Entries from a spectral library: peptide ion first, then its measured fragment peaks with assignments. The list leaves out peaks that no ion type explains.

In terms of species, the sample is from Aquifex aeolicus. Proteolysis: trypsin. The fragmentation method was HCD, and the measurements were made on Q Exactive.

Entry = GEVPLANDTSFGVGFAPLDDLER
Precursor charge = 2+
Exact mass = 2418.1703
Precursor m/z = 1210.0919
mz  Relative intensity  Annotation
175.119  14  y1+
183.149  15  int(PL-CO)
187.071  12  b2+
211.144  17  int(PL)
282.181  17  int(PLA)
286.139  9  b3+
304.161  5  y2+
383.192  9  b4+
396.223  12  int(PLAN)
417.244  17  y3+
511.250  28  int(PLAND)
532.272  25  y4+
567.314  11  b6+
612.298  7  int(PLANDT)
647.298  9  y5+
857.434  84  y7+
928.471  44  y8+
984.469  6  b10+
1058.521  7  y9-NH3+
1067.525  29  y20++
1075.539  15  y9+
1132.560  100  y10+
1188.555  5  b12+
1231.628  17  y11+
1288.649  59  y12+
1435.719  28  y13+
1522.750  30  y14+
1623.800  27  y15+
1738.825  18  y16+
1852.869  32  y17+
1923.913  20  y18+
2134.052  12  y20+
Assignment confidence: 0.99

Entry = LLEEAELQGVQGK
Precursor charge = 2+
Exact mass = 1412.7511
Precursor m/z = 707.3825
mz  Relative intensity  Annotation
157.097  10  int(GV)
199.180  100  a2+
201.086  9  int(EA)
204.134  26  y2+
215.138  8  int(LE-CO)
227.175  60  b2+
243.134  19  int(LE)
259.092  16  int(EE)
312.119  9  int(EEA-H2O)
314.179  11  y3-H2O+
315.164  17  y3-NH3+
330.130  11  int(EEA)
332.193  28  y3+
356.218  15  b3+
443.215  9  int(LEEA)
488.282  49  y5+
599.315  19  y6-NH3+
616.342  19  y6+
729.424  38  y7+
858.464  37  y8+
929.505  48  y9+
1058.550  40  y10+
1169.576  14  y11-H2O+
1187.590  57  y11+
Assignment confidence: 0.99

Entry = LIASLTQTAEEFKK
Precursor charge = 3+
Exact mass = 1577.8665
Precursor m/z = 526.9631
mz  Relative intensity  Annotation
173.129  20  int(SL-CO)
197.128  13  int(LT-H2O)
199.180  100  a2+
201.123  13  int(SL)
215.138  21  int(LT)
227.176  31  b2+
230.114  12  int(TQ)
275.207  13  y2+
373.209  11  int(ASLT)
541.281  13  y9++
641.337  16  y11++
667.852  13  y12-H2O++
676.854  28  y12++
680.362  10  y5+
751.402  22  y6+
852.447  48  y7+
963.487  13  y8-NH3+
980.506  24  y8+
1081.550  41  y9+
Assignment confidence: 0.99